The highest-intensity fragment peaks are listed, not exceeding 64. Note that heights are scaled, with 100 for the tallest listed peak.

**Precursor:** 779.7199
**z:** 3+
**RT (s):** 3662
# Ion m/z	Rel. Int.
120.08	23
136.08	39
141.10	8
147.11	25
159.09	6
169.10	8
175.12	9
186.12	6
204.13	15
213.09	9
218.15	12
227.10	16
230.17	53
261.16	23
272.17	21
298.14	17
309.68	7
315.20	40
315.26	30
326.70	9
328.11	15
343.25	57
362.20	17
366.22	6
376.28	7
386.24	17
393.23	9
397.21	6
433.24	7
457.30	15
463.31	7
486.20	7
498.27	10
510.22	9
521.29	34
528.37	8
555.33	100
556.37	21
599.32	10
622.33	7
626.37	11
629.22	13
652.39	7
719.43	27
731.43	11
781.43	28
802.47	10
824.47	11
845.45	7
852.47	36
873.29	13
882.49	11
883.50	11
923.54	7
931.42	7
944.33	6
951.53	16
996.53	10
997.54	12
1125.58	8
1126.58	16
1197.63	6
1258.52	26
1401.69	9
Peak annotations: 175.12: y1+ +R, 272.17: y2+ +P, 498.27: y4+ +PE, 599.32: y5+ +T, 845.45: y7+ +FV, 393.23: b1+ +[TMT6plex]-Y, 521.29: b2+ +Q, 731.43: b4+ +PL, 802.47: b5+ +A, 120.08: imm. F, 136.08: imm. Y, 230.17: whole tag
Top candidate: [TMT6plex]-YQPLASTASDNDFVTPEPR - 99%
Calculated mass: 2336.1487 Da
Intensity explained: 22%
Cleavages seen: 9 of 18
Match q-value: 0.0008
Protein match: Condensin complex subunit 1 (NCAPD2, Q15021)
Protein positions: 1325-1343
Taxon: Homo sapiens
Neutral mass: 2336.138 Da
Order taken from the database: P3-L4, S6-D12, F13-V14, P16-E17

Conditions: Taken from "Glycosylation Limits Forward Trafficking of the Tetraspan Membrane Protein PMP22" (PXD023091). This one is from Homo sapiens. The sample: strain: HEK293; material: cell lysate; treatment: anti-myc co-immunoprecipitation (PMP22 bait); extract: anti-myc immunoprecipitate; method: TMT 6-plex, MudPIT LC-MS/MS. Cleaved with trypsin. How were the ions fragmented? By HCD.